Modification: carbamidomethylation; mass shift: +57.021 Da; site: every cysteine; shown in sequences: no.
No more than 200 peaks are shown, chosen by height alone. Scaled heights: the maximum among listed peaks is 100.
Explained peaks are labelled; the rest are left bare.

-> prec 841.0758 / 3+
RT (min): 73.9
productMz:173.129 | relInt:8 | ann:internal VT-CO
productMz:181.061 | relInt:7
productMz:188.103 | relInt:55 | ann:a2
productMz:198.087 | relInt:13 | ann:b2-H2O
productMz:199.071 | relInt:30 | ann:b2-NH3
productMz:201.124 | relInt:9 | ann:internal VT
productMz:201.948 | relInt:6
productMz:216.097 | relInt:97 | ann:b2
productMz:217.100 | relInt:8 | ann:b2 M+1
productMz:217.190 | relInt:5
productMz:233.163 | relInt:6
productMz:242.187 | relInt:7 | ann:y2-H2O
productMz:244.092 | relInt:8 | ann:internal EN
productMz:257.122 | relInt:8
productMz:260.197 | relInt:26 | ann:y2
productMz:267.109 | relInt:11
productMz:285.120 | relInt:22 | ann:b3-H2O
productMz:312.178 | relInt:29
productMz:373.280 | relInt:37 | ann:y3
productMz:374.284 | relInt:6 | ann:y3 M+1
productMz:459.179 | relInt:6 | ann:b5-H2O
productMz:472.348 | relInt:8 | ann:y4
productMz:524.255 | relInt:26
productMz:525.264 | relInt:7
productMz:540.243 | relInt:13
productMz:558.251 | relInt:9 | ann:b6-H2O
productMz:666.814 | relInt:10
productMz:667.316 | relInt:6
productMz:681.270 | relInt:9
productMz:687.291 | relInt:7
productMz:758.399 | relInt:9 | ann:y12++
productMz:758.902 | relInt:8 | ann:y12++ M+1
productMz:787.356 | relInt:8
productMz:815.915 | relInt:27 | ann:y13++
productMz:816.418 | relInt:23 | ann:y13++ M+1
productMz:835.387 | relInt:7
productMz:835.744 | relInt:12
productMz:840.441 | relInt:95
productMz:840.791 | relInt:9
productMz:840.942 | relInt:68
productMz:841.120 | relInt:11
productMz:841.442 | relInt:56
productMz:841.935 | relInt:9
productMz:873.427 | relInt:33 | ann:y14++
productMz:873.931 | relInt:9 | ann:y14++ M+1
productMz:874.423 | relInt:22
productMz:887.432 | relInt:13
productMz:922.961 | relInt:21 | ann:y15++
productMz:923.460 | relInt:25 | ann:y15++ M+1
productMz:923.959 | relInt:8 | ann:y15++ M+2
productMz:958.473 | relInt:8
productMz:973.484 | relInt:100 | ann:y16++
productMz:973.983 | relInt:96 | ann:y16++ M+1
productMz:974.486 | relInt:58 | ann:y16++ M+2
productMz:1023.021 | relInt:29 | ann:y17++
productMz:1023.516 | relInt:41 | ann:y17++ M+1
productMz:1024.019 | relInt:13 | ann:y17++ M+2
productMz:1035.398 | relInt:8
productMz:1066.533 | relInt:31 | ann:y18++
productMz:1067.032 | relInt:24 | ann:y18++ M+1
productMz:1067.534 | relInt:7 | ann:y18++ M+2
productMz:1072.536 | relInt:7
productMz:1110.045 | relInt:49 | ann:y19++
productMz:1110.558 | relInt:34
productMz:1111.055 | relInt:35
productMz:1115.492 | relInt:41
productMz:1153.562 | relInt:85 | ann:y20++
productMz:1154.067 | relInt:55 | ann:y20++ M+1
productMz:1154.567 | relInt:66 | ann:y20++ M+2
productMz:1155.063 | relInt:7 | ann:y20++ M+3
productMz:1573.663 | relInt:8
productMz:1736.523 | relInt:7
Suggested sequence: NTSSSVTVDDENQRECNIVLLK
Conf.: high, 99%
Molecular formula: C102H173N31O41S; Precursor mass error: -2.8 ppm; Cleavages seen: 12 of 21

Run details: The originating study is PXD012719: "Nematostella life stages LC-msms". The sample under study is from Nematostella vectensis. Cleaved with trypsin. These are HCD spectra acquired on Q Exactive.